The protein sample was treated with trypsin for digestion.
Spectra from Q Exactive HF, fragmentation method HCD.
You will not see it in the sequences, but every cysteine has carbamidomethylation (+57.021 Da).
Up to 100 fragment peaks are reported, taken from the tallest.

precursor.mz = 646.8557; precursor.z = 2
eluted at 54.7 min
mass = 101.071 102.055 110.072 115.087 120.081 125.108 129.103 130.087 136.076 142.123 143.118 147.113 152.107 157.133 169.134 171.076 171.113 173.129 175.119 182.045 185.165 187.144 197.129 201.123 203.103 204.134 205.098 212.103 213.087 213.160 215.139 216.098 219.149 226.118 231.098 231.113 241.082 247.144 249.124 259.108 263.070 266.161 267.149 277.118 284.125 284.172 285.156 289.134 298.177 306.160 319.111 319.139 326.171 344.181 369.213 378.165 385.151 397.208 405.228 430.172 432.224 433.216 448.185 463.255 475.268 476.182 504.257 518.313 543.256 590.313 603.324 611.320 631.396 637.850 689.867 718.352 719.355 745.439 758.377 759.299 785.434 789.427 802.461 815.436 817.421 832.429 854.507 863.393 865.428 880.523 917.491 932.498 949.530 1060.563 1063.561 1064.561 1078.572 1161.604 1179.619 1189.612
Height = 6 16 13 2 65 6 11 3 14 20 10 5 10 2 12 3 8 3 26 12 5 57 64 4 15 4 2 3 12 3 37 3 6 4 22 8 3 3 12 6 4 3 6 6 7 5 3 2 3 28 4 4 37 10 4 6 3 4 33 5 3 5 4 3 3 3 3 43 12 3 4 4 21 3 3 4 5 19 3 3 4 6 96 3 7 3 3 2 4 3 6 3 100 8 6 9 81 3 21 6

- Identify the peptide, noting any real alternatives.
  LTEFGNLLVMR
Confidence in the match: 99%
Close rivals: none in contention

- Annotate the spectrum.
  imm(E) 102.055
imm(F) 120.081
y1 175.119
int(LV-CO) 185.165
a2 187.144
b2-H2O 197.129
int(TE-CO) 203.103
int(FG) 205.098
int(TE-H2O) 213.087
int(LV) 213.160
b2 215.139
int(TE) 231.098
int(EF-CO) 249.124
int(EF-H2O) 259.108
int(EF) 277.118
int(GNL) 285.156
y2-NH3 289.134
y2 306.160
int(FGN) 319.139
b3-H2O 326.171
b3 344.181
int(TEF) 378.165
y3 405.228
int(FGNL) 432.224
int(EFGN) 448.185
y8^2 475.268
y4 518.313
y10^2 590.313
y5 631.396
precursor-H2O^2 637.850
y6 745.439
b7-NH3 758.377
y7-NH3 785.434
y7 802.461
y8-NH3 932.498
y8 949.530
y9-H2O 1060.563
y9 1078.572
y10-H2O 1161.604
y10 1179.619
Probably mixed in: DM(+15.99)GGVPDAIFVVDVGYHK (3+), giving y1 147.113, b2 263.070, y2 284.172, b5 476.182, y4 504.257, y5 603.324, y6 718.352, b8 759.299, y7 817.421, y9 1063.561